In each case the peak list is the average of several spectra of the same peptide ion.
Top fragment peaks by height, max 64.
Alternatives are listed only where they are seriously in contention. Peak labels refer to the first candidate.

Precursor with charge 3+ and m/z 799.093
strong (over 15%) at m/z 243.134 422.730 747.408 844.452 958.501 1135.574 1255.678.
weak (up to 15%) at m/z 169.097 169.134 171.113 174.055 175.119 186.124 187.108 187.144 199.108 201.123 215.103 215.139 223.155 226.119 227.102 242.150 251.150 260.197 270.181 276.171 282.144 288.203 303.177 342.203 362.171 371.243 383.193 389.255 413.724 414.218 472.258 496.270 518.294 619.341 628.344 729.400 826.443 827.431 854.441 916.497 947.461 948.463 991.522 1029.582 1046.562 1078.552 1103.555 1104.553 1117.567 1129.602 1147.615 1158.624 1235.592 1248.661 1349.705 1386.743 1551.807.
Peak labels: 175.119 y1; 288.203 y2; 518.294 y4; 619.341 y5; 991.522 y8; 1078.552 y9; 1135.574 y10; 1248.661 y11; 1349.705 y12; 276.171 b2; 389.255 b3; 1046.562 b9; 1147.615 b10; 1551.807 b14; 1117.567 y10-H2O; 371.243 b3-H2O; 186.124 b3-H2O++; 1129.602 b10-H2O; 1386.743 b13-H2O; 169.097 PA internal; 171.113 IG internal; 187.144 TI-CO internal; 199.108 PT internal; 215.139 TI internal; 226.119 PQ internal; 243.134 EI internal; 472.258 LPAW[+3.9949] internal
Proposed sequence: FKLPAW[+3.9949]PTTTIGSFPQTTEIR [0.99]
PTMs: oxidation to kynurenine on W6
Formula: C111H171N27O32
Monoisotopic mass: 2394.2583 Da
Share of listed intensity explained: 39%
Bond coverage: 12 of 20
From protein: 5-methyltetrahydropteroyltriglutamate--homocysteine methyltransferase (metE, P25665)
Protein positions: 421-441
Protein's organism: Escherichia coli

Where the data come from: The sample material stems from Escherichia coli. Which fragmentation method? HCD.